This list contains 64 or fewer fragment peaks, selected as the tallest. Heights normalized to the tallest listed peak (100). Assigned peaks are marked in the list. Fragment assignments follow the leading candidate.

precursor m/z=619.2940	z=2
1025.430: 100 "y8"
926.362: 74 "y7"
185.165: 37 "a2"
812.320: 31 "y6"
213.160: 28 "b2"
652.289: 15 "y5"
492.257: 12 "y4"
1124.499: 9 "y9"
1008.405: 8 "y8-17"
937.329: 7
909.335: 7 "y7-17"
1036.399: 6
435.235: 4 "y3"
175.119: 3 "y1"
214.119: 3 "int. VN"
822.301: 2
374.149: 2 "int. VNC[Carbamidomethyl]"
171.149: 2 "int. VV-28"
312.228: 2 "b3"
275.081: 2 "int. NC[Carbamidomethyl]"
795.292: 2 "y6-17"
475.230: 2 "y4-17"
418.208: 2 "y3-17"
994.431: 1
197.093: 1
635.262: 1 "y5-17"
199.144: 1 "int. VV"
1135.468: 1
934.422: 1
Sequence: LVVNC[Carbamidomethyl]C[Carbamidomethyl]GPYR
Confidence: 99%
Chemical formula: C52H84N16O15S2 | Bonds covered: 8 of 9 | Protein: Saccharopine dehydrogenase-like oxidoreductase (LOC113496382, A0A7E5VSQ4) | Protein positions: 85-94

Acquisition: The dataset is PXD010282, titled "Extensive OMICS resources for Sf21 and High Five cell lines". The study covers Spodoptera frugiperda and Trichoplusia ni. The sample: strain: High Five; material: cells; extract: tryptic peptides, high pH reversed-phase prefractionated; method: MaxQuant Andromeda peak list, HCD FTMS. Digestion was done with trypsin. Charge deconvolution was applied to those fragments whose charge was readable.